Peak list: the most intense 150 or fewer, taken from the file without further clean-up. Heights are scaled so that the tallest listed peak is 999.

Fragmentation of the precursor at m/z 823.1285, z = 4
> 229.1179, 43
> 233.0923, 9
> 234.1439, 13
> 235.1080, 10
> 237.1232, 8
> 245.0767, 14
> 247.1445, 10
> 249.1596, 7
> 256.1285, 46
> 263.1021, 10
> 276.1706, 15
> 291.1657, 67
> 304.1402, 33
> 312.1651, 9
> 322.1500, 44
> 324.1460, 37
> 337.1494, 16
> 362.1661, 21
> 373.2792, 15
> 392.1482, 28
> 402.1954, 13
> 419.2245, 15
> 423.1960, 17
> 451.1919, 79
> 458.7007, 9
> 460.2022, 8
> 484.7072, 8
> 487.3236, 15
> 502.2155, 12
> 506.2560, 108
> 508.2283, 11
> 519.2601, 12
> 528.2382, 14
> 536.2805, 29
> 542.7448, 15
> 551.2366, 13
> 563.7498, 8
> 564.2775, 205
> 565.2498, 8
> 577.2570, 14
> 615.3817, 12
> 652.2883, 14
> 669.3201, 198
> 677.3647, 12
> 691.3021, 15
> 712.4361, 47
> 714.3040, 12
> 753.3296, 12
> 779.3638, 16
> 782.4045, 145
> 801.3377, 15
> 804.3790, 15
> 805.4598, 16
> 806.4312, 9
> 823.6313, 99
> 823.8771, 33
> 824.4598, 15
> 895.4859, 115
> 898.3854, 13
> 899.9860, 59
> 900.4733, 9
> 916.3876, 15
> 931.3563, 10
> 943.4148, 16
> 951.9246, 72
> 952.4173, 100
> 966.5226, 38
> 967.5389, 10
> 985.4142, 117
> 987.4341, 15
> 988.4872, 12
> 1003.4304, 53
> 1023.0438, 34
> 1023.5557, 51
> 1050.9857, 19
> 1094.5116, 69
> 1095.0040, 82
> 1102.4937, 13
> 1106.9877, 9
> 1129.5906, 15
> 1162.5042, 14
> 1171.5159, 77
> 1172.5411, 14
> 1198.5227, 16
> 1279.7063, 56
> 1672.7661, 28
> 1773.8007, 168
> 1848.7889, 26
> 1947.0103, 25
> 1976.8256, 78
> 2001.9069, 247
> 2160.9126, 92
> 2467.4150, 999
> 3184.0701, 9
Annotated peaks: 234.1439 is y2; 291.1657 is y3; 419.2245 is y4; 506.2560 is y5; 669.3201 is y6; 782.4045 is y7; 895.4859 is y8; 966.5226 is y9; 1129.5906 is y10; 779.3638 is y13 2+; 1672.7661 is y14; 1773.8007 is y15; 951.9246 is y16 2+; 2001.9069 is y17; 1050.9857 is y18 2+; 1094.5116 is y19 2+; 322.1500 is b3; 508.2283 is b4; 565.2498 is b5; 652.2883 is b6; 753.3296 is b7; 916.3876 is b8; 458.7007 is b8 2+; 1003.4304 is b9; 502.2155 is b9 2+; 1102.4937 is b10; 2160.9126 is b19; 1162.5042 is b20 2+; 402.1954 is y4-NH3; 943.4148 is y16-NH3 2+; 304.1402 is b3-H2O; 898.3854 is b8-H2O; 985.4142 is b9-H2O; 542.7448 is b10-H2O 2+; 1171.5159 is b11-H2O; 229.1179 is VE internal; 235.1080 is YA internal; 324.1460 is HW internal; 1095.0040 is y19 2+ 13C
Top hit: SPHWGSTYSVSVVETDYDQYALLYSQGSK and a sodium ion in place of a proton (+21.982 Da), position not fixed by the fragments
Conf.: 90%
From protein: Prostaglandin-H2 D-isomerase (PTGDS, P41222)
Location: 109-137
Protein's organism: Homo sapiens

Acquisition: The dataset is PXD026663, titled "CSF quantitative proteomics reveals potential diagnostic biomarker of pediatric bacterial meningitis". The biological material was derived from Homo sapiens. Conditions of this sample: material: cerebrospinal fluid. Protease for the digest: trypsin. Instrument = Q Exactive. Where isotope peaks gave a fragment's charge, it was converted to its singly charged m/z.